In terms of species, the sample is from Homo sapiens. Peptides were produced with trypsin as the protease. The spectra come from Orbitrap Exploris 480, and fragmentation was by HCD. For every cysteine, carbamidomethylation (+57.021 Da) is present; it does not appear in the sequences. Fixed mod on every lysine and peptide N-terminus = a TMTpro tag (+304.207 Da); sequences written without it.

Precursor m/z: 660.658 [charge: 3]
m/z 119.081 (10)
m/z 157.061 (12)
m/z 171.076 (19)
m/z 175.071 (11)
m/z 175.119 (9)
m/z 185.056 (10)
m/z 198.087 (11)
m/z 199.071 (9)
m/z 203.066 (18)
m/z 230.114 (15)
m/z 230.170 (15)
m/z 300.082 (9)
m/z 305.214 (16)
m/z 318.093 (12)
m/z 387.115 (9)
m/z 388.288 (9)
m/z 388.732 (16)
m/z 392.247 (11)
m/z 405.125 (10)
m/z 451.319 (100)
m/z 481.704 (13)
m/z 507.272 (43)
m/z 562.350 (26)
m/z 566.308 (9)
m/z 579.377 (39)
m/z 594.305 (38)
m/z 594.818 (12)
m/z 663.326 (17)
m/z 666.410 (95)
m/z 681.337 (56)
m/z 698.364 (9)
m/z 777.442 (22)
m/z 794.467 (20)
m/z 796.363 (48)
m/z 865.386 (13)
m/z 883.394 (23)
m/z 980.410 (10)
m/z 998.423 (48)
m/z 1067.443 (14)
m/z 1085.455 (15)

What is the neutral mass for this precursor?
(m/z − 1.00728) × 3 = 1978.952 Da.

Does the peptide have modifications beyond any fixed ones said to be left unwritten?
Yes (deamidation on N5).

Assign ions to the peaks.
y1 at 451.32 | y3 at 666.41 | b4 at 681.34 | b5 at 796.36 | b7 at 998.42 | b2 at 507.27 | y2 at 579.38 | b3 at 594.31 | y2-NH3 at 562.35 | b6 at 883.39 | y4-NH3 at 777.44 | y4 at 794.47 | DS internal at 203.07 | b4-H2O at 663.33 | cleaved tag at 305.21 | y4-H2O^2 at 388.73 | TQ internal at 230.11 | b8 at 1085.46 | b8-H2O at 1067.44 | b6-H2O at 865.39 | N(deam)SD internal at 318.09 | SS-H2O internal at 157.06 | b1 at 392.25 | SS internal at 175.07 | b7-H2O at 980.41 | DS-H2O internal at 185.06 | DSSN(deam) internal at 405.13 | a3 at 566.31 | N(deam)SD-H2O internal at 300.08

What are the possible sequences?
#1 SDSSN(deam)SDSTQSQK [99%]

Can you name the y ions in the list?
y1, y2, y3 and y4.

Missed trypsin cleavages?
It has none.

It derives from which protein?
Secreted frizzled-related protein 3 (FRZB, Q92765), residues 301 to 313.